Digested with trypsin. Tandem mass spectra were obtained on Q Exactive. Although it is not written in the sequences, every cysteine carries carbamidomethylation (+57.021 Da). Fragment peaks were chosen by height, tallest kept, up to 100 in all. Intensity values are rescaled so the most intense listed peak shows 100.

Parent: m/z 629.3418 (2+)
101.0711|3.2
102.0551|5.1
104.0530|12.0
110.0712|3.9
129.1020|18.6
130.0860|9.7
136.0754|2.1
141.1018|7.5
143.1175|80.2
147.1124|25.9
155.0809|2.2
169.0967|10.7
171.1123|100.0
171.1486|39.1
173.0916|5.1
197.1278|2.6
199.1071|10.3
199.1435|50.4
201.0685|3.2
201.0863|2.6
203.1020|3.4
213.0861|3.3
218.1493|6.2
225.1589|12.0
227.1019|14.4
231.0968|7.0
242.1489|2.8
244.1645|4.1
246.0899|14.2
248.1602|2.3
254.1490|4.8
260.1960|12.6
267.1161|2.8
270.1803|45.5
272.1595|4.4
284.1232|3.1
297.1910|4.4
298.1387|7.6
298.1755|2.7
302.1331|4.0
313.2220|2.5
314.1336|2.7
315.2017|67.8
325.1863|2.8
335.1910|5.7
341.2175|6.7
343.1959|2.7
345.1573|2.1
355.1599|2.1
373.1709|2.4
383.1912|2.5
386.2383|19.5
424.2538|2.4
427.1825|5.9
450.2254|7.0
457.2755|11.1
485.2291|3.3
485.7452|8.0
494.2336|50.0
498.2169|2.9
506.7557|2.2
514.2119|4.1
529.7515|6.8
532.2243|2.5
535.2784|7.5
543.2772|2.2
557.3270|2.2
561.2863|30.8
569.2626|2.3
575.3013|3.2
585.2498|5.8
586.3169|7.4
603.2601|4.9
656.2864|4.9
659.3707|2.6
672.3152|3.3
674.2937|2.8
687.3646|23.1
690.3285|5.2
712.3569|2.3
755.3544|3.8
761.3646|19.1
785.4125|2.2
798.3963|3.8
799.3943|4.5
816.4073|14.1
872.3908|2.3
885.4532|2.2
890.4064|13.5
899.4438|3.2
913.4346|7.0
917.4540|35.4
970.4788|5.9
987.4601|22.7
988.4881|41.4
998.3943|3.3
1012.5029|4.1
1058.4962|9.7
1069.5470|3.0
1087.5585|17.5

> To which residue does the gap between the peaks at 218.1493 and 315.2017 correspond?
The spacing comes out at 97.0524. That corresponds to proline (P), residue mass 97.0528.

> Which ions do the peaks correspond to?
{"147.1124": "y1 +K", "218.1493": "y2 +A", "315.2017": "y3 +P", "386.2383": "y4 +A", "457.2755": "y5 +A", "586.3169": "y6 +E", "687.3646": "y7 +T", "816.4073": "y8 +E", "917.4540": "y9 +T", "988.4881": "y10 +A", "1087.5585": "y11 +V", "171.1123": "b2 +AV", "270.1803": "b3 +V", "341.2175": "b4 +A", "129.1020": "y1-H2O", "130.0860": "y1-NH3", "297.1910": "y3-H2O", "298.1755": "y3-NH3", "798.3963": "y8-H2O", "899.4438": "y9-H2O", "450.2254": "y9-H2O(2+)", "970.4788": "y10-H2O", "485.7452": "y10-H2O(2+)", "1069.5470": "y11-H2O", "535.2784": "y11-H2O(2+)", "424.2538": "b5-H2O", "143.1175": "a2", "313.2220": "a4", "141.1018": "internal-AP-CO", "155.0809": "internal-AT-H2O", "169.0967": "internal-AP", "173.0916": "internal-AT", "201.0863": "internal-EA", "203.1020": "internal-TE-CO", "213.0861": "internal-TE-H2O", "231.0968": "internal-TE", "254.1490": "internal-VAT-H2O", "272.1595": "internal-VAT", "284.1232": "internal-ATE-H2O", "302.1331": "internal-ATE", "373.1709": "internal-TEAA", "102.0551": "imm. E"}

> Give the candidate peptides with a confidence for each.
AVVATETEAAPAK (90%)
Probably mixed in: VVAPEAEPESTK, 2+, precursor 628.82. Ions: b2 199.1435, y2 248.1602, y3 335.1910, y5 561.2863, y6 690.3285, y7 761.3646, y8 890.4064, y9 987.4601, y10 1058.4962